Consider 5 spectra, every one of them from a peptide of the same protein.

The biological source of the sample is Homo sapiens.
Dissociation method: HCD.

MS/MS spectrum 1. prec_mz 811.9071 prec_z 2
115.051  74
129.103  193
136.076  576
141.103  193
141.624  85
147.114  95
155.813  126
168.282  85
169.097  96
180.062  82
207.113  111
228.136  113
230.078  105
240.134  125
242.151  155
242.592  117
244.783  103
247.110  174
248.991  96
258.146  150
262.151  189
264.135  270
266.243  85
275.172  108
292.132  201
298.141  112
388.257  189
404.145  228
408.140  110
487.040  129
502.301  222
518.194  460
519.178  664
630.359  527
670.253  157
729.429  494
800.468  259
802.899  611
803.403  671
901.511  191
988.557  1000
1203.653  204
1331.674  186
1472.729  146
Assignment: QYEDVSTAVQNLQK [0.99]
Fragment ions: 129.103 y1-H2O+, 136.076 imm. Y, 147.114 y1+, 228.136 internal-VQ, 242.151 internal-LQ, 258.146 y2-NH3+, 264.135 a2+, 275.172 y2+, 292.132 b2+, 388.257 y3+, 404.145 b3-NH3+, 408.140 internal-YED, 502.301 y4+, 518.194 b4-H2O+, 519.178 b4-NH3+, 630.359 y5+, 729.429 y6+, 800.468 y7+, 802.899 precursor-H2O++, 803.403 precursor-NH3++, 901.511 y8+, 988.557 y9+, 1331.674 y12+

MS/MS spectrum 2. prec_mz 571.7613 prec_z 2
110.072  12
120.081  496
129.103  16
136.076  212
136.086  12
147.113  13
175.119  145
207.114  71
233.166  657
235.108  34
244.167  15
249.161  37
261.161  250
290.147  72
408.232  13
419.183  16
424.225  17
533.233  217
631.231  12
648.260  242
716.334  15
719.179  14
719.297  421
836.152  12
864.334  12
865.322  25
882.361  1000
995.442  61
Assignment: FLYADNEDR [0.99]
Fragment ions: 120.081 imm. F, 136.076 imm. Y, 175.119 y1+, 207.114 internal-YA-CO, 233.166 a2+, 235.108 internal-YA, 261.161 b2+, 290.147 y2+, 424.225 b3+, 533.233 y4+, 631.231 y5-NH3+, 648.260 y5+, 719.297 y6+, 882.361 y7+, 995.442 y8+

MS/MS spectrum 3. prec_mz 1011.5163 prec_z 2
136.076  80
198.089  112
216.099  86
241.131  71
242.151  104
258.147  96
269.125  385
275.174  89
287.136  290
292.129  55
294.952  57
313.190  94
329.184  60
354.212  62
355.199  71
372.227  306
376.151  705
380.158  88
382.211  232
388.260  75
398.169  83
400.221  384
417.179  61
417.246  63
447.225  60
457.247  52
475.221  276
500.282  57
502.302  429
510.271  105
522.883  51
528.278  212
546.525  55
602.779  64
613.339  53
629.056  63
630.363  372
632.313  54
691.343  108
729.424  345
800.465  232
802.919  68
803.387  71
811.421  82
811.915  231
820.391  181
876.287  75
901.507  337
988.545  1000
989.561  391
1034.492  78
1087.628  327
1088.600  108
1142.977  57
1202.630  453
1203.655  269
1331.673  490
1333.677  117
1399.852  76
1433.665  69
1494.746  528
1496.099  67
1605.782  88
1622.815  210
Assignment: AGSALQYEDVSTAVQNLQK [0.99]
Fragment ions: 136.076 imm. Y, 198.089 b3-H2O+, 216.099 b3+, 242.151 internal-LQ, 258.147 y2-NH3+, 269.125 b4-H2O+, 275.174 y2+, 287.136 b4+, 292.129 internal-QY, 313.190 internal-ALQ, 329.184 internal-GSAL, 372.227 a5+, 382.211 b5-H2O+, 388.260 y3+, 400.221 b5+, 500.282 a6+, 502.302 y4+, 510.271 b6-H2O+, 528.278 b6+, 613.339 y5-NH3+, 630.363 y5+, 691.343 b7+, 729.424 y6+, 800.465 y7+, 803.387 y14-NH3++, 811.915 y14++, 820.391 b8+, 901.507 y8+, 988.545 y9+, 1034.492 b10+, 1087.628 y10+, 1202.630 y11+, 1331.673 y12+, 1494.746 y13+, 1605.782 y14-NH3+, 1622.815 y14+

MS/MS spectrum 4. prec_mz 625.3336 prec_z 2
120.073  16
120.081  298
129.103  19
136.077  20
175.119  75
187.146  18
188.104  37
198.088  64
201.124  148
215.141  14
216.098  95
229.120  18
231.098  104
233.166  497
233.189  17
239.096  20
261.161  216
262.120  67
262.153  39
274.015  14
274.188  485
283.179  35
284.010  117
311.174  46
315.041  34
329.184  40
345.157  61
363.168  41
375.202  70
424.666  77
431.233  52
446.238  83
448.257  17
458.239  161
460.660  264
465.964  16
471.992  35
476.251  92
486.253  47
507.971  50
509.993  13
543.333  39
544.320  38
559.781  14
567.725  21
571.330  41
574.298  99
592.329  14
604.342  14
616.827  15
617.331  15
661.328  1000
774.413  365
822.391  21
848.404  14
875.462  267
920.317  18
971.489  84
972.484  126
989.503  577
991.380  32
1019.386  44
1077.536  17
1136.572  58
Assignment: LFNTISQGDVR [0.99]
Fragment ions: 120.081 imm. F, 175.119 y1+, 187.146 internal-TI-CO, 188.104 internal-NT-CO, 198.088 internal-NT-H2O, 201.124 internal-IS, 215.141 internal-TI, 216.098 internal-NT, 233.166 a2+, 261.161 b2+, 262.120 internal-FN, 274.188 y2+, 311.174 internal-NTI-H2O, 329.184 internal-NTI, 345.157 internal-FNT-H2O, 363.168 internal-FNT, 375.202 b3+, 446.238 y4+, 448.257 a4+, 458.239 b4-H2O+, 476.251 b4+, 486.253 y9-H2O++, 559.781 y10-H2O++, 571.330 b5-H2O+, 574.298 y5+, 661.328 y6+, 774.413 y7+, 875.462 y8+, 971.489 y9-H2O+, 972.484 y9-NH3+, 989.503 y9+, 1136.572 y10+

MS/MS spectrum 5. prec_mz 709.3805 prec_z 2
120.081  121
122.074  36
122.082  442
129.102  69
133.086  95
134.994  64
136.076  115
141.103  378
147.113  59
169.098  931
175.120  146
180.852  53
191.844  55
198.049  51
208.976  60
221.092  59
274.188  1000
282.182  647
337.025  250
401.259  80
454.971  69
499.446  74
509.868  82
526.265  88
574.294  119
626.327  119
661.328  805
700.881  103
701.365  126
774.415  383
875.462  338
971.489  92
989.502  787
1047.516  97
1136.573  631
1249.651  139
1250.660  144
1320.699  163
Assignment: PALFNTISQGDVR [0.99]
Fragment ions: 120.081 imm. F, 141.103 a2+, 169.098 b2+, 175.120 y1+, 274.188 y2+, 282.182 b3+, 526.265 b5-NH3+, 574.294 y5+, 626.327 b6-H2O+, 661.328 y6+, 774.415 y7+, 875.462 y8+, 971.489 y9-H2O+, 989.502 y9+, 1136.573 y10+, 1249.651 y11+, 1250.660 y11+ isotope, 1320.699 y12+

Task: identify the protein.
Vacuolar protein sorting-associated protein VTA1 homolog (VTA1, Q9NP79).

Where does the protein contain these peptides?
FLYADNEDR (98-106), PALFNTISQGDVR (251-263), LFNTISQGDVR (253-263), AGSALQYEDVSTAVQNLQK (279-297), QYEDVSTAVQNLQK (284-297).

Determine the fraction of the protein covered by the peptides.
The covered part amounts to 41 of 307 residues (13%).